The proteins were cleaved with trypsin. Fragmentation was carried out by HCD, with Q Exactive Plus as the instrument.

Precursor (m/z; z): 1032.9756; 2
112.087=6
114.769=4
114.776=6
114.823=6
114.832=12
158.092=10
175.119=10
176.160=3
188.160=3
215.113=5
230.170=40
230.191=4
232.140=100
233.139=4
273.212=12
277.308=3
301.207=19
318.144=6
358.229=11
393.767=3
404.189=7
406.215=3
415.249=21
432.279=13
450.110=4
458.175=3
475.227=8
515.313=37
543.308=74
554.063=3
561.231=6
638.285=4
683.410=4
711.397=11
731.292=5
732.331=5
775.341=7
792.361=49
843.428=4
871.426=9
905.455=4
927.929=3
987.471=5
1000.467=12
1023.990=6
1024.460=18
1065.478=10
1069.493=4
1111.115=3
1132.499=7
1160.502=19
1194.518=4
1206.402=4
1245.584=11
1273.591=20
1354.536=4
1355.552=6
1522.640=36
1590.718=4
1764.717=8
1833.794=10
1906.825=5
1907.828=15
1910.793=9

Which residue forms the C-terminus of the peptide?
Residue: arginine (R).

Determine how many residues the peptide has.
The peptide is 18 residues long.

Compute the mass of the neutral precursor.
The neutral mass is 2063.937 Da, from (m/z − 1.00728) × 2.

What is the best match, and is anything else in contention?
[TMT6plex]-AGGQPAC[Carbamidomethyl]EC[Carbamidomethyl]LPGYAGDGR - 99%

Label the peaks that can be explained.
imm. R-NH3 at 112.09, y1-NH3 at 158.09, y1 at 175.12, y2-NH3 at 215.11, tag ion at 230.17, y2 at 232.14, a1 at 273.21, b1 at 301.21, int(PGY) at 318.14, b2 at 358.23, y4 at 404.19, b3 at 415.25, int(C[Carbamidomethyl]EC[Carbamidomethyl]) at 450.11, y5 at 475.23, a4 at 515.31, b4 at 543.31, int(PGYAGD) at 561.23, y6 at 638.29, b6 at 711.40, y8-NH3 at 775.34, y8 at 792.36, a7 at 843.43, b7 at 871.43, y9 at 905.46, b8 at 1000.47, p-NH3++ at 1024.46, y10 at 1065.48, a9 at 1132.50, b9 at 1160.50, y11 at 1194.52, a10 at 1245.58, b10 at 1273.59, y12 at 1354.54, y14 at 1522.64, b13 at 1590.72, b16 at 1833.79

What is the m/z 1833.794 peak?
It is b16 at m/z 1833.794: the first 16 residues (AGGQPACECLPGYAGD), charge 1+.